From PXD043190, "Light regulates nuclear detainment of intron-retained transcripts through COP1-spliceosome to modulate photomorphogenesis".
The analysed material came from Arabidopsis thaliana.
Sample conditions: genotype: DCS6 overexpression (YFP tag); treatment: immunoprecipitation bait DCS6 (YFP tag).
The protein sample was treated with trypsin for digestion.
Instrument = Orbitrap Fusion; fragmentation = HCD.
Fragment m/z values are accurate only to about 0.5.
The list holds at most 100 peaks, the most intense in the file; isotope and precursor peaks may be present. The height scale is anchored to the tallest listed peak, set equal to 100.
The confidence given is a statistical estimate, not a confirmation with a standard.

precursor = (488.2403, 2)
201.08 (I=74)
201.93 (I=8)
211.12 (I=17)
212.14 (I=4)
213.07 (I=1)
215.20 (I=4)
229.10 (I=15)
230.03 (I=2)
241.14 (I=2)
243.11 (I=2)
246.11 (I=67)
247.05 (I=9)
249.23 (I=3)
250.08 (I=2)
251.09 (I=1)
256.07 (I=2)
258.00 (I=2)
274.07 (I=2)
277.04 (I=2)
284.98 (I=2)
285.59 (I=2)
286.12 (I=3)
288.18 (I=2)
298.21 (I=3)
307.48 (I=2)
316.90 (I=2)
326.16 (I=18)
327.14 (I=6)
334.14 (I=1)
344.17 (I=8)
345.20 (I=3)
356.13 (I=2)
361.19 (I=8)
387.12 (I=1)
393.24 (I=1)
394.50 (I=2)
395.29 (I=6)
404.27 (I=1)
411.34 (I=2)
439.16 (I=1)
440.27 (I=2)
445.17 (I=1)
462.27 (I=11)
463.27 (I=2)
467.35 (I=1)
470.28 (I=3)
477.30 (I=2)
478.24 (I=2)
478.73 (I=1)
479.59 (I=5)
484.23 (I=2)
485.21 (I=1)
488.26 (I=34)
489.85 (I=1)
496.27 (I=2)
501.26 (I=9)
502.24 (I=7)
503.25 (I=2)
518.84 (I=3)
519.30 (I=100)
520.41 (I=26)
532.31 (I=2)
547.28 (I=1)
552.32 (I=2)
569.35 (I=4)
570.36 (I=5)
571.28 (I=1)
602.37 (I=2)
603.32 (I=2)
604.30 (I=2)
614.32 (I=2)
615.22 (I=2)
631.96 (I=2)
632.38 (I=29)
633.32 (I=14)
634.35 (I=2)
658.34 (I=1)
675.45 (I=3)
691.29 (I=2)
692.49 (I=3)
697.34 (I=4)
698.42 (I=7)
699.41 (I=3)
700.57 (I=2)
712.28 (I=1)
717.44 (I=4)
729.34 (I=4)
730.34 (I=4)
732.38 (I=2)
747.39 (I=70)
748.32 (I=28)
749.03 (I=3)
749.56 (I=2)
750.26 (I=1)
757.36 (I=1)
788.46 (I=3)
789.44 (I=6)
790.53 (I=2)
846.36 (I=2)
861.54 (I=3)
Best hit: EVDLGTDAR
Match confidence: confident
Competing matches: n/a
Modifications: none; Elemental formula: C39H66N12O17; Intensity explained: 66%; Cleavages seen: 7 of 8; Observed mass: 974.466 Da; Termini: one end was not made by the enzyme; Order not shown by the fragments: A8-R9
Annotation: y5 (519.30); a2 (201.08); y7 (747.39); y2 (246.11); y6 (632.38); y7 M+1 (748.32); y5 M+1 (520.41); b3-H2O (326.16); b2-H2O (211.12); b2 (229.10); y6 M+1 (633.32); y4 (462.27); y5-H2O (501.26); y3 (361.19); y7-H2O (729.34); y6-H2O (614.32); b5-H2O (496.27); y8 (846.36); y4 M+1 (463.27)